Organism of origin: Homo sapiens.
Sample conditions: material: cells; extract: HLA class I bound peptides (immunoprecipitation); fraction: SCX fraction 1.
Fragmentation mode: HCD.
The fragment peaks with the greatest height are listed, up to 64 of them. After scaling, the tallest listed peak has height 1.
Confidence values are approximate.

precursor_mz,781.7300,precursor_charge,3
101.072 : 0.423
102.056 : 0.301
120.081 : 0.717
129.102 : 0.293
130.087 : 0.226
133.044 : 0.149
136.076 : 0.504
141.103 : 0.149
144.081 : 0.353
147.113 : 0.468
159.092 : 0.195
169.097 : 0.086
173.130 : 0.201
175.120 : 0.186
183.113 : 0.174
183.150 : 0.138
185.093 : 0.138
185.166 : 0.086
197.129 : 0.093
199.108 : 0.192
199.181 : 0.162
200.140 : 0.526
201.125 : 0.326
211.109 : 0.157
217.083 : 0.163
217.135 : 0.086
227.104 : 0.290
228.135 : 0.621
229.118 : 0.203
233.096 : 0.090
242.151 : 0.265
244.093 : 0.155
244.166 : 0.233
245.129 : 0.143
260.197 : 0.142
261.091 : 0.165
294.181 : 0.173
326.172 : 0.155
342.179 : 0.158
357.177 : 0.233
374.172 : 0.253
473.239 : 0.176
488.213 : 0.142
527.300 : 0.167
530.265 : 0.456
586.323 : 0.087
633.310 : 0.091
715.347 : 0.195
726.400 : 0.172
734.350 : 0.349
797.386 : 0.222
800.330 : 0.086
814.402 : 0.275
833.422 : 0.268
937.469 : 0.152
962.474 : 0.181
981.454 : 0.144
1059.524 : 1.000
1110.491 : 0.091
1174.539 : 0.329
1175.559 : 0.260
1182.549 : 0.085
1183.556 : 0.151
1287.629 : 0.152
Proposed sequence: NLNPFEVLQIDPEVTDEEIK selected as M+1
Posterior probability: 0.90
Not ruled out: none close
Theoretical neutral mass: 2341.1689 Da | Bond coverage: 13 of 19 | Protein's organism: Homo sapiens | Measured neutral mass: 2342.168 Da (M+1 peak) | Stretches of unproven order: N1-L2, P4-E6, L8-Q9, D16-E18
Marked peaks:
m/z 1059.52: y9
m/z 120.08: immonium F
m/z 228.14: b2
m/z 200.14: a2
m/z 147.11: y1
m/z 530.27: y9^2+
m/z 101.07: immonium Q
m/z 734.35: y6
m/z 1174.54: y10
m/z 201.13: VT internal
m/z 102.06: immonium E
m/z 129.10: y1-18
m/z 227.10: PE internal
m/z 814.40: b7
m/z 833.42: y7
m/z 242.15: LQ internal
m/z 374.17: PFE internal
m/z 357.18: QID internal
m/z 130.09: y1-17
m/z 797.39: b7-17
m/z 229.12: EV internal
m/z 173.13: VT-28 internal
m/z 715.35: b6
m/z 199.11: PE-28 internal
m/z 962.47: y8
m/z 473.24: PFEV internal
m/z 183.11: VT-18 internal
m/z 217.08: TD internal
m/z 342.18: b3
m/z 211.11: b2-17
m/z 326.17: IDP internal
m/z 1287.63: y11
m/z 245.13: PF internal
m/z 488.21: NPFE internal
m/z 260.20: y2
m/z 633.31: y5
m/z 586.32: PFEVL internal
m/z 217.14: PF-28 internal